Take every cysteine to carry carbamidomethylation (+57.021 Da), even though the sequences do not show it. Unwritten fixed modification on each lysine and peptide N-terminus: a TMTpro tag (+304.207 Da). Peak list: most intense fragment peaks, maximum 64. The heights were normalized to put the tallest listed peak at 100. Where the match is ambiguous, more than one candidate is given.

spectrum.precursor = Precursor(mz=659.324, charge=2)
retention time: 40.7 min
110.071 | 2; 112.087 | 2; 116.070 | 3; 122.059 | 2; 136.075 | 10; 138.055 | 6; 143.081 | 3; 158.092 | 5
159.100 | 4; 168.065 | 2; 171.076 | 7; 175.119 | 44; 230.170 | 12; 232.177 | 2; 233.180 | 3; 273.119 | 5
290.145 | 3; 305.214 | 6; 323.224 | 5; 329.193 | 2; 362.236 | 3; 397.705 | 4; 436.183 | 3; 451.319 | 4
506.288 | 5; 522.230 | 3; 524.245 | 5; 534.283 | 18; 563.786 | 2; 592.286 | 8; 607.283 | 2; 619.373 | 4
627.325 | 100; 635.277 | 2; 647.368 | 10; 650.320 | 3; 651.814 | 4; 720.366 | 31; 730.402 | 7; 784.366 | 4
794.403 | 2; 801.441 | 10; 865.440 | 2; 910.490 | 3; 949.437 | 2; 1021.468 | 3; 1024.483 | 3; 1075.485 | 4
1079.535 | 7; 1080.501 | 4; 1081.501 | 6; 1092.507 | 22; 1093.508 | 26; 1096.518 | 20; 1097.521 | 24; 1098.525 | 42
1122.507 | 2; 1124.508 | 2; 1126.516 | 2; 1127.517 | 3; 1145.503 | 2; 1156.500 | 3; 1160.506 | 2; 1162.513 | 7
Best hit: GGDLM(+15.99)AYDR - confident
PTMs: oxidation on M5; Calculated mass: 1316.6355 Da; Bond coverage: 7 of 8; Protein match: Heterogeneous nuclear ribonucleoprotein K (HNRNPK, P61978); Location: 317-325; Measured neutral mass: 1316.633 Da
Peak identities: 112.09 R-NH3 immonium, 136.08 Y immonium, 158.09 y1-NH3, 175.12 y1, 273.12 y2-NH3, 290.15 y2, 305.21 cleaved tag, 362.24 b1, 436.18 y3-NH3, 506.29 a3, 524.25 y4, 534.28 b3, 607.28 y5-CH4SO, 619.37 a4, 627.33 parent-CH4SO++, 647.37 b4, 650.32 parent-H2O++, 720.37 y6-CH4SO, 730.40 b5-CH4SO, 784.37 y6, 794.40 b5, 801.44 b6-CH4SO, 865.44 b6, 1079.54 b8-CH4SO

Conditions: The sample was sourced from Homo sapiens. The enzyme used for digestion was trypsin. Acquired on Orbitrap Exploris 480 with HCD.